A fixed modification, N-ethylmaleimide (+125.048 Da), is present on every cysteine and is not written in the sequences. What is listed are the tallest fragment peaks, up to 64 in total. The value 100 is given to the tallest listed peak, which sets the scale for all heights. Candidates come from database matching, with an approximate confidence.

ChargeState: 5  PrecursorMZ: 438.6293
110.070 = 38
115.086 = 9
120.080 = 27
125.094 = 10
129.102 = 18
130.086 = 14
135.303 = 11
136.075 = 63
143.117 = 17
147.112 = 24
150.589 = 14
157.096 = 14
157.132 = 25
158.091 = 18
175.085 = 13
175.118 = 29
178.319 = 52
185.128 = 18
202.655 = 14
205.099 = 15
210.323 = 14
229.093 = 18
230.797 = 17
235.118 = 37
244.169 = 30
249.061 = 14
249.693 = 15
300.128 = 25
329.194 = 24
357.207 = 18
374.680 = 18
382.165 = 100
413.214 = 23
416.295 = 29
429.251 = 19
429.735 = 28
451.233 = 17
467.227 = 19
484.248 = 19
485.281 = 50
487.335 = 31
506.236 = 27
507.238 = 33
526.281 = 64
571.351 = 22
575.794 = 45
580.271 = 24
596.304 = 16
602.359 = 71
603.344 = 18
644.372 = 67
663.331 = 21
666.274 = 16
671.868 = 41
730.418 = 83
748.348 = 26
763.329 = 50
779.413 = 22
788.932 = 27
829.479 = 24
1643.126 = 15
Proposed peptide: LANNAEPHHFTQVQDAIRK
Conf.: almost certain
Other possibilities: none found
Explained intensity: 41%; Bond coverage: 12 of 18; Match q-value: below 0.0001; Measured neutral mass: 2188.110 Da; Order taken from the database: L1-A2, P7-H8, F10-Q12, I17-R18
Fragment ions: Imm-H (110.07) | Imm-F (120.08) | y1-H2O (129.10) | y1-NH3 (130.09) | y1 (147.11) | a2 (157.13) | b2 (185.13) | y4++ (244.17) | internal ANN (300.13) | y6-NH3++ (357.21) | b4 (413.21) | y3 (416.30) | b5-NH3 (467.23) | b5 (484.25) | y4 (487.34) | y13+++ (526.28) | y5 (602.36) | y10++ (603.34) | y11++ (671.87) | y6 (730.42) | internal PHHFTQ (748.35) | y13++ (788.93) | y7 (829.48)

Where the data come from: The study covers Yarrowia lipolytica and Rhodotorula toruloides. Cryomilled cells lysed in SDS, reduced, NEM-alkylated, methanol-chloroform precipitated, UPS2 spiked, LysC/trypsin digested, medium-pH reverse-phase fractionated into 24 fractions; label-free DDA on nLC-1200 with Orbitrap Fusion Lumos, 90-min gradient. The sample: strain: IFO0880; material: cells; method: label-free data-dependent acquisition, Orbitrap Fusion Lumos. The protein sample was treated with trypsin for digestion. Peptides were fragmented with HCD.